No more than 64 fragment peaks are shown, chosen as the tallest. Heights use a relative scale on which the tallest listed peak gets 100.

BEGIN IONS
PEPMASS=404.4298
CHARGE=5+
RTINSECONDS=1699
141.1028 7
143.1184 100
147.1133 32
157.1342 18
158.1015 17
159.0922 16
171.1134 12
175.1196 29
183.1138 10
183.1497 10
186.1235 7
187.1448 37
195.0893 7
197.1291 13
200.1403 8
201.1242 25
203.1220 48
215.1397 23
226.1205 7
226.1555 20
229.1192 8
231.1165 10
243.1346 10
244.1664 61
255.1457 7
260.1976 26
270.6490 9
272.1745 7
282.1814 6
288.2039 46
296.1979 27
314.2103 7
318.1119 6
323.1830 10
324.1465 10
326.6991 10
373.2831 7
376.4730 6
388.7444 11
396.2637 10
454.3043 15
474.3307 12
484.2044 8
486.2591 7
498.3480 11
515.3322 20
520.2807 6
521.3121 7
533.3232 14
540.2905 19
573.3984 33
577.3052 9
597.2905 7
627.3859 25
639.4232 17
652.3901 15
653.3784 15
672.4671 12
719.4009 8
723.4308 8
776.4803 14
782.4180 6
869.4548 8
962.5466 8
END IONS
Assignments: 147.1133 [y1 +K], 244.1664 [y2 +P], 454.3043 [y4 +PL], 639.4232 [y6 +GK], 776.4803 [y7 +H], 388.7444 [y7(2+)], 171.1134 [b2 +GI], 226.1555 [y2-H2O], 143.1184 [a2], 323.1830 [int HGK], 396.2637 [int GKPL], 486.2591 [int IEDK], 159.0922 [imm. W]
Proposed sequence: GITGIEDKELWHGKPLPK
Chance of being right: 90%
Mods: none
Theoretical neutral mass: 2017.0997 Da
Explained intensity: 31%
Cleavages seen: 6 of 17
Protein match: transketolase (TKT, H0UT42)
Position in protein: 216-233
Species: Cavia porcellus
Measured neutral mass: 2017.113 Da

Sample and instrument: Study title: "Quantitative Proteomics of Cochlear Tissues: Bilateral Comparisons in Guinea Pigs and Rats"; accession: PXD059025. Organisms in this study: Rattus norvegicus and Cavia porcellus. Recorded for this sample: run type: fraction series; material: cochlea (whole tissue); health: healthy; extract: SDS-PAGE in-gel trypsin digest; fraction: gel slice 4. The proteins were cleaved with trypsin. Acquired on Q Exactive with HCD.